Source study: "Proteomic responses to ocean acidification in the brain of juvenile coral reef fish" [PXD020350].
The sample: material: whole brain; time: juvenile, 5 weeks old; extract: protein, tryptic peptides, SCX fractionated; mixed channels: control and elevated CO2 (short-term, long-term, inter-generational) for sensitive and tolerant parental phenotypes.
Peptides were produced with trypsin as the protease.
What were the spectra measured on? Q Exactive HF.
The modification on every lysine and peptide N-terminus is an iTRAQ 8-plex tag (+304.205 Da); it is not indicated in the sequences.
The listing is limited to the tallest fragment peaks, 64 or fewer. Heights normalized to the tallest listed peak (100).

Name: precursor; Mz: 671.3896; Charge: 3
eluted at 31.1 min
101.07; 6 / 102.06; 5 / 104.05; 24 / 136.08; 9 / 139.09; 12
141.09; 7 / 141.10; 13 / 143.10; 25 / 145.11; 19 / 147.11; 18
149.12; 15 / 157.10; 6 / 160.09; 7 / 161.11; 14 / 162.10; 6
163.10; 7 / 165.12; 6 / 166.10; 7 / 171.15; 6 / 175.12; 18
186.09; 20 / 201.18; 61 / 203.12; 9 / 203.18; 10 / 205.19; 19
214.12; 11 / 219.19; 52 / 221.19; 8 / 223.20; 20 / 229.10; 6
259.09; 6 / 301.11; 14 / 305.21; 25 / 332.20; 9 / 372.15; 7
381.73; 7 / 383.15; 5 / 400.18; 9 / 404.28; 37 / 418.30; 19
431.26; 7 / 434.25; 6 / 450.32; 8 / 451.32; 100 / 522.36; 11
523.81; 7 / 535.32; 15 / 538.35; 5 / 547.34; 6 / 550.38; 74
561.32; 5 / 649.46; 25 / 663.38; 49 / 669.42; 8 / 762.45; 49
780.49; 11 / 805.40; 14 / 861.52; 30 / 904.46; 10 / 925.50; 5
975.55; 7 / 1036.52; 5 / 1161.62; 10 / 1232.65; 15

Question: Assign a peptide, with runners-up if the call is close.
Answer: VMQVVNADAMVVK - high, 99%

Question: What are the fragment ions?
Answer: imm Q at 101.07 | imm M at 104.05 | int NA at 186.09 | int VN at 214.12 | int NAD at 301.11 | cleaved tag at 305.21 | int NADA at 372.15 | int VNAD at 400.18 | b1 at 404.28 | y1 at 451.32 | b2 at 535.32 | y2 at 550.38 | y3 at 649.46 | b3 at 663.38 | b4 at 762.45 | y4 at 780.49 | b5 at 861.52 | b6 at 975.55 | b8 at 1161.62 | b9 at 1232.65